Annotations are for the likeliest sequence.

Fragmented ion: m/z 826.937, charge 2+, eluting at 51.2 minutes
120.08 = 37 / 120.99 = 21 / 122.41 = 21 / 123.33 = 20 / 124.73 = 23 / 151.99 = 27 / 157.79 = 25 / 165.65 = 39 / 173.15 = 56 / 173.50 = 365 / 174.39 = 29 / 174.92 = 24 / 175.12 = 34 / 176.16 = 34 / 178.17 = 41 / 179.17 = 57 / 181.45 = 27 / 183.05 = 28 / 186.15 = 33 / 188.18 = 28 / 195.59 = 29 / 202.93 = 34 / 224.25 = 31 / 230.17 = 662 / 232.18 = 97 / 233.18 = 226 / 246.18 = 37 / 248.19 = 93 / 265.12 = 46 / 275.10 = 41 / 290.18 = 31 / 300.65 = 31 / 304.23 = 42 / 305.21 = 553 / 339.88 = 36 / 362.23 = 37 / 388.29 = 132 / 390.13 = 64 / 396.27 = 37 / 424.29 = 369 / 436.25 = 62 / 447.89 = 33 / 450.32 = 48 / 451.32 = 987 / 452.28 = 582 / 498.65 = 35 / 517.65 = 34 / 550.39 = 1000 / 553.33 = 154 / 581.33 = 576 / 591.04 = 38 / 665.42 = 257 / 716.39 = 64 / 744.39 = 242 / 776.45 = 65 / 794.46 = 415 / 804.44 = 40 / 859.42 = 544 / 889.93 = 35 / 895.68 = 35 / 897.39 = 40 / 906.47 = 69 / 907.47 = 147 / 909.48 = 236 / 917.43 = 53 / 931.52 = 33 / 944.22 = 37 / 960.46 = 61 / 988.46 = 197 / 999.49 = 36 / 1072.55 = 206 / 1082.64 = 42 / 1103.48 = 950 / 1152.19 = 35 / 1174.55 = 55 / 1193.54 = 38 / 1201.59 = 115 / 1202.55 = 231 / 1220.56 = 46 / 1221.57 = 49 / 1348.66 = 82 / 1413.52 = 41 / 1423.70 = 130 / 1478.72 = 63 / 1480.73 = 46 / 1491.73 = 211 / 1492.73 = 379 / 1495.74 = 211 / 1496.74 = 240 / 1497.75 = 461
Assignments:
  120.08 Imm-F
  305.21 whole tag
  424.29 a1
  451.32 y1
  452.28 b1
  550.39 y2
  553.33 a2
  581.33 b2
  665.42 y3
  716.39 a3
  744.39 b3
  776.45 y4-H2O
  794.46 y4
  859.42 b4
  909.48 y5
  960.46 a5
  988.46 b5
  1072.55 y6
  1103.48 b6
  1174.55 a7
  1201.59 y7
  1202.55 b7
Peptide call: (tmtpro)-FEYDEDVK(tmtpro) [confident, 99%]
Modifications: a TMTpro tag on the N-terminus and a TMTpro tag on K8
Formula: C63[13C]14H115N11[15N]4O24
Calculated monoisotopic mass: 1651.8590 Da
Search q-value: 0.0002
Protein match: Ubiquitin carboxyl-terminal hydrolase (Usp5, A6ILL7)
Neutral mass: 1651.859 Da
Order not fixed by the main ion series: none

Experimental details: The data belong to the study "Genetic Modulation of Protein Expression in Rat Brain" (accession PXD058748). The sample is from Rattus norvegicus. Recorded for this sample: material: whole brain. The peptides result from digestion with trypsin. Instrument: Orbitrap Fusion (fragmentation by HCD).